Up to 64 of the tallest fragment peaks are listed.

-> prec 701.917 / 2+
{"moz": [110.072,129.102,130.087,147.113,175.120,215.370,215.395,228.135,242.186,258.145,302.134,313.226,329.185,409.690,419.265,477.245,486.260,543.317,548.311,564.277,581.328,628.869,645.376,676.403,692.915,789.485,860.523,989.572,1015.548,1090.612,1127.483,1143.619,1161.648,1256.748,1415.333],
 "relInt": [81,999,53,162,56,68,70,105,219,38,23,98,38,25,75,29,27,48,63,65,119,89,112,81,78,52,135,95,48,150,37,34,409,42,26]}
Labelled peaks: 147.11 -> y1 +K | 419.27 -> y4 +SGK | 548.31 -> y5 +E | 676.40 -> y6 +K | 789.49 -> y7 +I | 860.52 -> y8 +A | 989.57 -> y9 +E | 1090.61 -> y10 +T | 1161.65 -> y11 +A | 581.33 -> y11^2+ | 645.38 -> y12^2+ +K | 242.19 -> b2 +LK | 313.23 -> b3 +A | 543.32 -> b5 +TE | 628.87 -> b12^2+ | 129.10 -> y1-H2O | 130.09 -> y1-NH3 | 692.92 -> prec-H2O^2+ | 258.15 -> internal-KE | 302.13 -> internal-ATE
Peptide candidates:
- LKATEAIKESGKK (99%)
Formula: C61H111N17O20
Matched intensity: 81%
Bond coverage: 10 of 12
Taxon: Mus musculus
Observed mass: 1401.819 Da

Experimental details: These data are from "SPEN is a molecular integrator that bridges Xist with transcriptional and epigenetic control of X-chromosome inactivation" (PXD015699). Source organism: Mus musculus. The sample: material: nuclear extract; extract: GFP-trap immunoprecipitate. The peptides result from digestion with trypsin. The peptide ions were fragmented by HCD; the mass spectrometer was Q Exactive HF-X.